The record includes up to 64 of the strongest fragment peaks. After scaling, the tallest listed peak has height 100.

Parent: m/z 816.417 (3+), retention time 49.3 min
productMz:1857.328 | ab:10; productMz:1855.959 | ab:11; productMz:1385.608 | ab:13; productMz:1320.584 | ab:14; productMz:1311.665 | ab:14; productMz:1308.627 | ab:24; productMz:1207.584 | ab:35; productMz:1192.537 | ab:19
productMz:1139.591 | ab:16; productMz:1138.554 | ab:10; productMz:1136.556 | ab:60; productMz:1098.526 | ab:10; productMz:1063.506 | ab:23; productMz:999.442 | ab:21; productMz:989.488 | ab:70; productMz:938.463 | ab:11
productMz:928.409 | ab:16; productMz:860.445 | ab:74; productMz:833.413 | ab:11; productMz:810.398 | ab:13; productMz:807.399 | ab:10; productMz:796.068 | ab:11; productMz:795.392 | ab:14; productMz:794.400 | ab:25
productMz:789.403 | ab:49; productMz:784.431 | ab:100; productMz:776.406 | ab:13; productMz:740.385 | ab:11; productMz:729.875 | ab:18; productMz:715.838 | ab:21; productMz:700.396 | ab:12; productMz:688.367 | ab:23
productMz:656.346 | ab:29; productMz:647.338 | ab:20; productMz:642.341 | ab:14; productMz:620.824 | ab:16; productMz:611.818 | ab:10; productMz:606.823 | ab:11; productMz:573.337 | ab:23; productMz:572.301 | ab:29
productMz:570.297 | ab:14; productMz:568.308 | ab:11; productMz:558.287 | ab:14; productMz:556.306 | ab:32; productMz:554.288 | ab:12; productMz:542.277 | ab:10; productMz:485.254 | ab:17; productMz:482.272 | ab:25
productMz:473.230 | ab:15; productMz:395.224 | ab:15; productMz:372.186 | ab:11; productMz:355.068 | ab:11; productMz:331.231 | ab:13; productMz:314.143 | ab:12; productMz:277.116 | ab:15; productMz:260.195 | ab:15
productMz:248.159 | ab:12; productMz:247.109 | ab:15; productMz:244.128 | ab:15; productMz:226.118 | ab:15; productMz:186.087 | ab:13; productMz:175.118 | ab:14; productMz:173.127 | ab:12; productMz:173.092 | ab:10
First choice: GADKTVKGPDGLTAFEATDNQAIK [99%]
Elemental formula: C105H171N29O38
Matched intensity: 60%
From protein: Myotrophin (MTPN, P58546)
Neutral mass: 2446.229 Da
Fragment matches: 173.09 -> TA internal, 244.13 -> DK internal, 260.20 -> y2, 277.12 -> FE internal, 314.14 -> NQA internal, 331.23 -> y3, 372.19 -> b4, 473.23 -> b5, 485.25 -> b10(2+), 554.29 -> b6-18, 556.31 -> y5-17, 570.30 -> b12(2+), 572.30 -> b6, 573.34 -> y5, 611.82 -> b13-18(2+), 620.82 -> b13(2+), 647.34 -> b14-18(2+), 656.35 -> b14(2+), 688.37 -> y6, 700.40 -> b7, 729.88 -> b15(2+), 740.39 -> b8-17, 789.40 -> y7, 794.40 -> b16(2+), 810.40 -> p-18(3+), 860.45 -> y8, 938.46 -> y18(2+), 989.49 -> y9, 1136.56 -> y10, 1139.59 -> b12, 1207.58 -> y11, 1308.63 -> y12, 1311.67 -> b14

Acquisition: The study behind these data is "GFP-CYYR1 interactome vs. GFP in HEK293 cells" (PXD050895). Sample species: Homo sapiens. Protease for the digest: trypsin. Recorded with HCD fragmentation (instrument: Q Exactive HF-X).